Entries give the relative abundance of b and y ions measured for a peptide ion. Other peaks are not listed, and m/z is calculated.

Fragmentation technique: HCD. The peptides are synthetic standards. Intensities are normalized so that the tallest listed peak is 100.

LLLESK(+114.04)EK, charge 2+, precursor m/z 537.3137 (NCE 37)
m/z 847.452 (100) = y_6, m/z 605.325 (62) = y_4, m/z 227.175 (54) = b_2, m/z 734.368 (54) = y_5,
m/z 960.536 (20) = y_7, m/z 518.293 (17) = y_3, m/z 276.155 (7) = y_2, m/z 147.113 (3) = y_1,
m/z 340.259 (2) = b_3

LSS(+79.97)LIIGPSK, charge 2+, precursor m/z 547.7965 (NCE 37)
m/z 388.219 (100) = y_4, m/z 501.303 (75) = y_5, m/z 331.198 (34) = y_3, m/z 614.387 (32) = y_6,
m/z 201.123 (24) = b_2, m/z 147.113 (10) = y_1, m/z 727.471 (9) = y_7, m/z 234.145 (7) = y_2,
m/z 368.122 (5) = b_3, m/z 894.470 (4) = y_8, m/z 307.697 (2) = y_6(2+), m/z 481.206 (2) = b_4,
m/z 981.502 (1) = y_9

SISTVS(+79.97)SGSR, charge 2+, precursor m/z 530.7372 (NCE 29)
m/z 860.351 (100) = y_8, m/z 201.123 (50) = b_2, m/z 672.271 (22) = y_6, m/z 773.319 (20) = y_7,
m/z 573.203 (18) = y_5, m/z 319.172 (12) = y_3, m/z 288.155 (10) = b_3, m/z 175.119 (9) = y_1,
m/z 336.639 (5) = y_6(2+)

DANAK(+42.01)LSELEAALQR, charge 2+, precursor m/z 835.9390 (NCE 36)
m/z 1016.537 (100) = y_9, m/z 1129.621 (84) = y_10, m/z 301.114 (33) = b_3, m/z 372.151 (32) = b_4,
m/z 558.336 (30) = y_5, m/z 800.462 (29) = y_7, m/z 1299.727 (26) = y_11, m/z 687.378 (21) = y_6,
m/z 929.505 (19) = y_8, m/z 175.119 (16) = y_1, m/z 187.071 (14) = b_2, m/z 487.299 (13) = y_4,
m/z 542.257 (13) = b_5, m/z 416.262 (12) = y_3, m/z 303.178 (9) = y_2, m/z 1370.764 (9) = y_12,
m/z 655.341 (3) = b_6, m/z 1484.807 (1) = y_13

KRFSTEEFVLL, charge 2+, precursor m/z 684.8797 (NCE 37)
m/z 878.437 (100) = b_7, m/z 1025.505 (94) = b_8, m/z 1124.573 (53) = b_9, m/z 245.186 (50) = y_2,
m/z 513.256 (42) = b_8(2+), m/z 439.722 (31) = b_7(2+), m/z 749.408 (26) = y_6, m/z 850.456 (15) = y_7,
m/z 132.102 (14) = y_1, m/z 562.790 (8) = b_9(2+), m/z 285.203 (5) = b_2, m/z 519.304 (4) = b_4,
m/z 620.352 (4) = b_5, m/z 432.272 (3) = b_3, m/z 1237.658 (3) = b_10

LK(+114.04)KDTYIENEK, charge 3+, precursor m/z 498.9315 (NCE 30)
m/z 632.325 (100) = y_5, m/z 519.241 (84) = y_4, m/z 691.352 (39) = y_10(2+), m/z 795.388 (21) = y_6,
m/z 390.198 (20) = y_3, m/z 863.462 (19) = b_6, m/z 570.283 (18) = y_9(2+), m/z 316.666 (13) = y_5(2+),
m/z 432.235 (12) = b_6(2+), m/z 147.113 (11) = y_1, m/z 700.399 (11) = b_5, m/z 276.155 (8) = y_2,
m/z 350.703 (7) = b_5(2+), m/z 356.229 (6) = b_2, m/z 599.351 (6) = b_4, m/z 896.436 (6) = y_7,
m/z 1011.463 (6) = y_8, m/z 398.198 (5) = y_6(2+), m/z 1139.558 (5) = y_9, m/z 300.179 (3) = b_4(2+),
m/z 488.777 (3) = b_7(2+), m/z 553.298 (2) = b_8(2+), m/z 610.320 (2) = b_9(2+), m/z 674.841 (2) = b_10(2+),
m/z 976.546 (2) = b_7, m/z 448.722 (1) = y_7(2+), m/z 484.324 (1) = b_3

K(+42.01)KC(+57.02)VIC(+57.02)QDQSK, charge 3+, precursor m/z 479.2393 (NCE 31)
m/z 765.320 (100) = y_6, m/z 558.307 (84) = b_4, m/z 147.113 (53) = y_1, m/z 477.230 (30) = y_4,
m/z 671.391 (30) = b_5, m/z 605.289 (23) = y_5, m/z 299.208 (22) = b_2, m/z 459.238 (20) = b_3,
m/z 362.203 (18) = y_3, m/z 234.145 (15) = y_2, m/z 383.163 (6) = y_6(2+), m/z 878.404 (4) = y_7

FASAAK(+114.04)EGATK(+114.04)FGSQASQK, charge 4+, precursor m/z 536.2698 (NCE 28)
m/z 219.113 (100) = b_2, m/z 705.353 (94) = y_7, m/z 852.421 (87) = y_8, m/z 641.989 (62) = y_17(3+),
m/z 598.307 (56) = y_10(2+), m/z 662.336 (56) = y_12(2+), m/z 433.241 (46) = y_4, m/z 883.445 (36) = y_15(2+),
m/z 648.331 (35) = y_6, m/z 547.783 (33) = y_9(2+), m/z 589.299 (31) = y_15(3+), m/z 726.857 (30) = y_13(2+),
m/z 362.203 (29) = y_3, m/z 665.989 (25) = b_18(3+), m/z 561.299 (24) = y_5, m/z 633.826 (23) = y_11(2+),
m/z 847.926 (22) = y_14(2+), m/z 147.113 (19) = y_1, m/z 665.668 (19) = y_18(3+), m/z 306.145 (17) = b_3,
m/z 612.978 (16) = y_16(3+), m/z 690.357 (16) = b_6, m/z 623.303 (15) = b_17(3+), m/z 426.714 (12) = y_8(2+),
m/z 448.219 (11) = b_5, m/z 275.171 (8) = y_2, m/z 377.182 (8) = b_4, m/z 565.620 (8) = y_14(3+),
m/z 594.292 (8) = b_16(3+), m/z 498.916 (6) = b_13(3+), m/z 747.870 (6) = b_13(2+), m/z 855.416 (6) = b_15(2+),
m/z 324.669 (4) = y_6(2+), m/z 345.682 (4) = b_6(2+), m/z 410.203 (4) = b_7(2+), m/z 645.826 (4) = b_11(2+)

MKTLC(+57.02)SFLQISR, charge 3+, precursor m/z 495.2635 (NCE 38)
m/z 503.294 (100) = y_4, m/z 616.378 (62) = y_5, m/z 375.235 (58) = y_3, m/z 262.151 (33) = y_2,
m/z 175.119 (29) = y_1, m/z 763.446 (10) = y_6, m/z 850.478 (8) = y_7, m/z 868.406 (8) = b_7,
m/z 260.143 (7) = b_2, m/z 721.337 (6) = b_6, m/z 474.274 (5) = b_4, m/z 361.190 (4) = b_3,
m/z 1010.509 (4) = y_8